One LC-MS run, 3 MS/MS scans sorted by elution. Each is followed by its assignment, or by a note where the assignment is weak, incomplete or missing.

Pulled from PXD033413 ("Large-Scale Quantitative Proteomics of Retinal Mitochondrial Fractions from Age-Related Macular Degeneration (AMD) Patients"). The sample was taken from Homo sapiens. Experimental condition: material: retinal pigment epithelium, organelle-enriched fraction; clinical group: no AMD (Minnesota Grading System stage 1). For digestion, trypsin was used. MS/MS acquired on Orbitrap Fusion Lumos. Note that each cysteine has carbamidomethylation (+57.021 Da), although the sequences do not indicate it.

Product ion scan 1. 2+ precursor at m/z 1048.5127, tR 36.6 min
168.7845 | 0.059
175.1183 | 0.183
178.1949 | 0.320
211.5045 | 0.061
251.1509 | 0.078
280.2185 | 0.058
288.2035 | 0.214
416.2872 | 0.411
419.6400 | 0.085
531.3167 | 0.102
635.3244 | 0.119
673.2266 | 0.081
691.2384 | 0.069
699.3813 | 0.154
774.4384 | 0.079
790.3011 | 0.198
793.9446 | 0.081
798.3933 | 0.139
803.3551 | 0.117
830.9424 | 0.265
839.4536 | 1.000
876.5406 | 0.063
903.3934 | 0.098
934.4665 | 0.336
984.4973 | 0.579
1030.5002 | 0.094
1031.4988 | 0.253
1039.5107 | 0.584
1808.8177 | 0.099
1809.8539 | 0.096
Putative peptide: not identified
Observed mass: 2095.011 Da

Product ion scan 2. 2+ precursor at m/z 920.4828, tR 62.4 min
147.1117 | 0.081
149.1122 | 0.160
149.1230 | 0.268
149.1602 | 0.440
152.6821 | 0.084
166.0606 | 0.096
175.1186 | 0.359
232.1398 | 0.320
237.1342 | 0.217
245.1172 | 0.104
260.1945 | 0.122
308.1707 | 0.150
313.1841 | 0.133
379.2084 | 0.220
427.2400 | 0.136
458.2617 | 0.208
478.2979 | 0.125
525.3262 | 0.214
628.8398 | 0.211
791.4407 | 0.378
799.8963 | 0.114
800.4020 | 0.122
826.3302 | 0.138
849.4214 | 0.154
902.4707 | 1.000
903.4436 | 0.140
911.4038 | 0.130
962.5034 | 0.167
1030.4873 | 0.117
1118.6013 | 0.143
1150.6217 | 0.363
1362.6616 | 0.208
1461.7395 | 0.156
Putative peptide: no confident match
Observed mass: 1838.951 Da

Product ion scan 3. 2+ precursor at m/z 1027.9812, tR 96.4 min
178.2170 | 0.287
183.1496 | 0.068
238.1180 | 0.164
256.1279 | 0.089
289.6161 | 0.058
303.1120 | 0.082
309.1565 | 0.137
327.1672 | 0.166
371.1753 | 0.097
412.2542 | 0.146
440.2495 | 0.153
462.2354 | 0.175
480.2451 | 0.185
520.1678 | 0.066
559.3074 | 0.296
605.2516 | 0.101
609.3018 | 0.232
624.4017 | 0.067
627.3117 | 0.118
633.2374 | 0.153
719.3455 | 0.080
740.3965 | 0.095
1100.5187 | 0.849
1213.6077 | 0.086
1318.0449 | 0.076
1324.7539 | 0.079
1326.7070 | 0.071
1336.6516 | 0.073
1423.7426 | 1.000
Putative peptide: no peptide assigned
Observed mass: 2053.948 Da
Part of the spectrum fits: CAACGLPILPPEGSDETIR, 2+, precursor 1028.49. Ions: 303.11 is b3 | 520.17 is b5 | 1100.52 is y10 | 1213.61 is y11 | 1423.74 is y13